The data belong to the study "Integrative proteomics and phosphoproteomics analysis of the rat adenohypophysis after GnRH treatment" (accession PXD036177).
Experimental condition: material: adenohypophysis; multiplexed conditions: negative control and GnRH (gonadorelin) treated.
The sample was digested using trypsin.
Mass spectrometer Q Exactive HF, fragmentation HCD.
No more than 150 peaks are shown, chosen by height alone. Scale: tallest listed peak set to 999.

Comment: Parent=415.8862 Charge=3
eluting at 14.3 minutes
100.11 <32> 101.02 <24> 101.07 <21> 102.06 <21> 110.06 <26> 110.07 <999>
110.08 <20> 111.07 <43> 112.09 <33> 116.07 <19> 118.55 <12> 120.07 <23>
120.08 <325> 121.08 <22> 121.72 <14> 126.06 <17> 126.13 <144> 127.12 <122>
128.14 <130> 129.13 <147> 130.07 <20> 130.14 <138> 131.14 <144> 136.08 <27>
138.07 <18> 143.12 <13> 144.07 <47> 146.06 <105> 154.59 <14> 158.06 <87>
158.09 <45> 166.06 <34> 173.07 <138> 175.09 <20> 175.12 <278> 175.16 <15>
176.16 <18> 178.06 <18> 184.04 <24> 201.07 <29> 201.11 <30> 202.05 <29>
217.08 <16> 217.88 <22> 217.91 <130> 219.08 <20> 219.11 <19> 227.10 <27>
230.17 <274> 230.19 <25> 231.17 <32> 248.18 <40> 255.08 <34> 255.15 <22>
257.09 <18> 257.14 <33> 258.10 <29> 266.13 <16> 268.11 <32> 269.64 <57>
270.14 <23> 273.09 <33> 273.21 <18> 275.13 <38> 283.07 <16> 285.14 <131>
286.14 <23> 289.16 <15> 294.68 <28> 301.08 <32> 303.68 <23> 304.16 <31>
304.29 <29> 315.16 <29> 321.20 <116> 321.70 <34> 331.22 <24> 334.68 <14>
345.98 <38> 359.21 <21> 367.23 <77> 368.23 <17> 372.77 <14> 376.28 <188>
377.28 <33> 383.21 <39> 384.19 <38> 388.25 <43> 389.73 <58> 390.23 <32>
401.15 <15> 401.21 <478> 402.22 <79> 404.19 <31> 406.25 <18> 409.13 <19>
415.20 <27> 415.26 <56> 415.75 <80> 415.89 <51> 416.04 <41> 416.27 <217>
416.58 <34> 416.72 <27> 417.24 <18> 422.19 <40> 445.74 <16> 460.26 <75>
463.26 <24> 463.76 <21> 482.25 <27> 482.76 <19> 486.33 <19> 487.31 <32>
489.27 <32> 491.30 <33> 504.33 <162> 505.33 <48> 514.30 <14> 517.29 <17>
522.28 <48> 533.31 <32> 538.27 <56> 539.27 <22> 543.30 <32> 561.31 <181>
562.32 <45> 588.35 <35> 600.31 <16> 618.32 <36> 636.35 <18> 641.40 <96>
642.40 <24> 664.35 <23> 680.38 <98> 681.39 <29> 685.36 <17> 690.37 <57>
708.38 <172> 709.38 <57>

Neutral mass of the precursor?
Result 1244.637 Da; calc: (m/z − 1.00728) × 3.

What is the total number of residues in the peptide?
8 residues long.

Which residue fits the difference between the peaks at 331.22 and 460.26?
The gap amounts to 129.04; the matching residue is glutamate (E) at residue mass 129.04.

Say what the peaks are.
ion	m/z
y1	175.12
y2	304.16
y3	401.21
y3(2+)	201.11
y4	538.27
y4(2+)	269.64
b1	331.22
b2	460.26
b3	561.31
b4	708.38
y1-17	158.09
y3-18	383.21
y3-17	384.19
b3-18	543.30
b4-18	690.37
a3	533.31
a4	680.38
precursor(3+)	415.89
internal-PE	227.10
internal-FH-28	257.14
internal-FH	285.14
imm(E)	102.06
imm(H)	110.07
imm(R-17)	112.09
imm(F)	120.08
whole tag	230.17
reporter	126.13
reporter	127.12
reporter	128.14
reporter	129.13
reporter	130.14
reporter	131.14
imm(H) 13C	111.07
imm(F) 13C	121.08
whole tag 13C	231.17
y4(2+) 13C	270.14
internal-FH 13C	286.14
y3 13C	402.22
y4 13C	539.27
b3 13C	562.32
a4 13C	681.39
b4 13C	709.38

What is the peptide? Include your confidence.
[+229.1629]-TETFHPER
Probability correct: 99%

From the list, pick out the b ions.
b1, b2, b3 and b4.

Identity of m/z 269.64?
The m/z 269.64 peak is y4(2+), meaning the last 4 residues (HPER), charge 2+.